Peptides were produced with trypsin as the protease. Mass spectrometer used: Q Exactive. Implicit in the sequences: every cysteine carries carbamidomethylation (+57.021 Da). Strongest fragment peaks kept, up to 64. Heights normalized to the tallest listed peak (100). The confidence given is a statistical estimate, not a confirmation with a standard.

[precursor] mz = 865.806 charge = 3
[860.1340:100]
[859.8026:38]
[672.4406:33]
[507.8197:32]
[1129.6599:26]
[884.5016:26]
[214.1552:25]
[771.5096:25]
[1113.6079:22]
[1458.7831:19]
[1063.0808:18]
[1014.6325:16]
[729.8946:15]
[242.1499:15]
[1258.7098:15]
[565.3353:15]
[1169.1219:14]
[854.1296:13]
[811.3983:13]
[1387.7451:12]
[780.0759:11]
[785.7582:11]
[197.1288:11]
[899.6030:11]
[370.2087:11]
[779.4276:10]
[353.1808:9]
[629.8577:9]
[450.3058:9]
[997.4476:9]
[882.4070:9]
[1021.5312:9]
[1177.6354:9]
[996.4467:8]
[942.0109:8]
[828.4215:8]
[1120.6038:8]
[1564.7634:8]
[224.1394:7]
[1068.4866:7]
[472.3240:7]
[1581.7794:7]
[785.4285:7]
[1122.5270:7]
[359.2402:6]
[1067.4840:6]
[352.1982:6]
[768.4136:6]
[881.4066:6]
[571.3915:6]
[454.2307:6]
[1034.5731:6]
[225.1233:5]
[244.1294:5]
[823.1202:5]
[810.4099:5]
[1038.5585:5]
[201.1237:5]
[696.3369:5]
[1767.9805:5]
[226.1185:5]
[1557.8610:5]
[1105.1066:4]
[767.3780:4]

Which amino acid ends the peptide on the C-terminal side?
Residue: arginine (R).

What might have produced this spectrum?
#1 QLQTGGKDPLVAEEN[+0.9840]DKVTVIALR 0.99

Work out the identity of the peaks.
mz,ion
201.1237,int VT
214.1552,a2
224.1394,b2-H2O
225.1233,b2-NH3
242.1499,b2
244.1294,int KD
352.1982,b3-H2O
353.1808,b3-NH3
359.2402,y3
370.2087,b3
450.3058,y8++
454.2307,b4-NH3
472.3240,y4
507.8197,y9++
565.3353,y10++
571.3915,y5
629.8577,y11++
672.4406,y6
729.8946,y13++
771.5096,y7
779.4276,y14++
785.4285,y22+++
785.7582,y22+++ iso1
810.4099,b8-H2O
811.3983,b8-NH3
823.1202,y23+++
828.4215,b8
859.8026,prec-H2O+++
860.1340,prec-NH3+++
884.5016,y16++
899.6030,y8
942.0109,y17++
1014.6325,y9
1021.5312,b10-NH3
1034.5731,y19++
1038.5585,b10
1063.0808,y20++
1113.6079,y21++
1120.6038,b11-NH3
1129.6599,y10
1169.1219,y22-NH3++
1177.6354,y22++
1258.7098,y11
1387.7451,y12
1458.7831,y13
1557.8610,y14
1564.7634,b15-NH3
1581.7794,b15
1767.9805,y16